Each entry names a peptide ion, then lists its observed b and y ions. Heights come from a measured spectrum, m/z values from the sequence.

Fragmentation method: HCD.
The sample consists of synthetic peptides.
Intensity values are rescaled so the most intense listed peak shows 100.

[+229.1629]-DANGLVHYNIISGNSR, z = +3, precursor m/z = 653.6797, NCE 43
175.119=24(y1) 262.151=4(y2)
345.197=12(b1) 416.234=11(b2)
433.215=8(y4) 468.759=13(b7++)
520.247=16(y5) 530.277=13(b3)
550.290=4(b8++) 587.299=84(b4)
607.312=8(b9++) 633.331=26(y6)
700.383=100(b5) 746.416=11(y7)
799.451=59(b6) 860.458=32(y8)
936.510=3(b7) 1023.522=27(y9)
1160.581=5(y10)

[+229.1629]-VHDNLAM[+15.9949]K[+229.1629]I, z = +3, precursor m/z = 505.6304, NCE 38
132.102=1(y1) 233.652=12(b2++)
291.166=28(b3++) 329.239=8(b1)
348.187=100(b4++) 404.729=18(b5++)
440.248=5(b6++) 466.298=8(b2)
489.360=20(y2) 581.324=11(b3)
636.395=11(y3) 695.367=13(b4)
707.432=8(y4) 808.451=2(b5)
879.489=1(b6)

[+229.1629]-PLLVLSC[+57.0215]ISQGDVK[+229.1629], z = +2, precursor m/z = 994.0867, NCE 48
327.223=7(b1) 376.276=32(y1)
440.307=100(b2) 475.344=31(y2)
553.391=79(b3) 590.371=3(y3)
647.393=8(y4) 652.460=32(b4)
765.544=9(b5) 775.451=2(y5)
852.576=4(b6) 862.483=4(y6)
975.567=1(y7)

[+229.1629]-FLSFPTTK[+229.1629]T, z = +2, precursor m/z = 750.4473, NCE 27
377.239=35(b1) 477.323=8(y2)
490.323=36(b2) 577.355=32(b3)
578.371=15(y3) 679.419=4(y4)
690.918=49(b8++) 724.423=53(b4)
776.472=100(y5) 922.524=4(b6)
923.540=23(y6) 1010.572=33(y7)
1023.571=2(b7) 1123.656=23(y8)

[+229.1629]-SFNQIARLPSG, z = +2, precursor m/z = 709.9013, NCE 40
163.071=4(y2) 260.124=67(y3)
317.202=42(b1) 373.208=10(y4)
464.271=26(b2) 523.801=75(b7++)
529.309=11(y5) 578.314=42(b3)
580.343=5(b8++) 600.346=17(y6)
628.869=2(b9++) 672.385=3(b10++)
706.372=100(b4) 713.430=11(y7)
819.456=31(b5) 841.489=11(y8)
890.493=27(b6) 955.532=15(y9)
1046.594=2(b7) 1102.600=18(y10)

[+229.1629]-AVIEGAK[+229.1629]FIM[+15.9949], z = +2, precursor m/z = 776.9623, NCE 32
166.053=4(y1) 279.137=2(y2)
301.207=33(b1) 400.276=41(b2)
513.360=24(b3) 564.363=35(b7++)
637.897=82(b8++) 642.402=29(b4)
694.439=100(b9++) 699.424=8(b5)
770.461=13(b6) 783.464=4(y4)
854.501=3(y5) 911.522=9(y6)
1040.565=8(y7) 1127.719=3(b7)
1153.649=9(y8) 1252.717=5(y9)
1274.787=2(b8)

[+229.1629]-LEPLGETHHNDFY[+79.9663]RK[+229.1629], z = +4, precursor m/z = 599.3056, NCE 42
343.254=23(b1) 376.276=13(y1)
388.207=1(y3++) 430.206=9(y7+++)
461.741=26(y4++) 472.297=100(b2)
475.892=8(y8+++) 509.575=4(y9+++)
519.255=7(y5++) 553.806=2(b8++)
569.350=16(b3) 576.276=25(y6++)
609.291=1(y12+++) 641.642=1(y13+++)
644.805=41(y7++) 679.357=1(b10++)
682.434=13(b4) 713.335=6(y8++)
736.870=3(b11++) 739.455=18(b5)
763.859=3(y9++) 856.891=5(y11++)
868.498=18(b6) 922.475=3(y4)
969.545=9(b7) 1037.502=2(y5)
1106.604=3(b8) 1151.545=2(y6)
1288.604=1(y7)

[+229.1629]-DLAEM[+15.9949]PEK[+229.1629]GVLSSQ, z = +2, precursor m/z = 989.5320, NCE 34
147.076=11(y1) 234.108=10(y2)
321.140=5(y3) 345.197=100(b1)
434.225=4(y4) 458.281=57(b2)
529.318=60(b3) 587.337=1(y9++)
658.361=89(b4) 694.878=11(b8++)
723.389=16(b9++) 772.923=22(b10++)
805.396=15(b5) 829.465=16(b11++)
872.981=8(b12++) 916.497=6(b13++)
947.572=18(y7) 1031.492=2(b7)
1076.615=3(y8) 1173.668=43(y9)
1320.703=3(y10) 1449.746=2(y11)
1520.783=2(y12)

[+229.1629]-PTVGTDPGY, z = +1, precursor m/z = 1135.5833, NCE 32
336.155=3(y3) 428.271=18(b2)
527.339=16(b3) 584.361=11(b4)
685.408=10(b5) 800.435=100(b6)
954.509=4(b8)

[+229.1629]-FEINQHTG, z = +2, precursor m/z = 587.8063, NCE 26
177.087=4(y2) 314.146=21(y3)
377.239=2(b1) 442.204=2(y4)
499.766=56(b6++) 506.281=11(b2)
550.290=59(b7++) 556.247=3(y5)
619.365=11(b3) 733.408=24(b4)
861.467=100(b5) 998.526=4(b6)

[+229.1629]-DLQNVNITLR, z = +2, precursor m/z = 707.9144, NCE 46
175.119=73(y1) 288.203=13(y2)
345.197=100(b1) 389.251=8(y3)
458.281=50(b2) 502.335=5(y4)
586.340=64(b3) 616.378=7(y5)
700.383=88(b4) 715.446=4(y6)
799.451=17(b5) 829.489=4(y7)
913.494=19(b6) 957.548=3(y8)
1070.632=12(y9)

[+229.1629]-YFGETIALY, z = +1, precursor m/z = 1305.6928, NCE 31
393.234=28(b1) 540.302=21(b2)
597.323=13(b3) 726.366=58(b4)
827.414=95(b5) 940.498=70(b6)
1011.535=100(b7) 1124.619=36(b8)

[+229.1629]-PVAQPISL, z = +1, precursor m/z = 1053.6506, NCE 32
219.134=2(y2) 327.223=1(b1)
426.291=33(b2) 429.271=4(y4)
497.328=52(b3) 625.387=100(b4)
722.440=5(b5) 835.524=11(b6)
922.556=6(b7)

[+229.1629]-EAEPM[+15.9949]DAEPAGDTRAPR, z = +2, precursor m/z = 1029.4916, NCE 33
175.119=6(y1) 272.172=10(y2)
343.209=9(y3) 359.213=15(b1)
559.292=73(b3) 570.791=10(y11++)
600.358=100(y5) 750.349=29(y14++)
850.389=23(y16++) 858.391=6(b14++)
918.408=59(b6) 940.496=41(y9)
942.436=9(b16++) 1118.487=20(b8)
1140.576=65(y11) 1458.626=18(b12)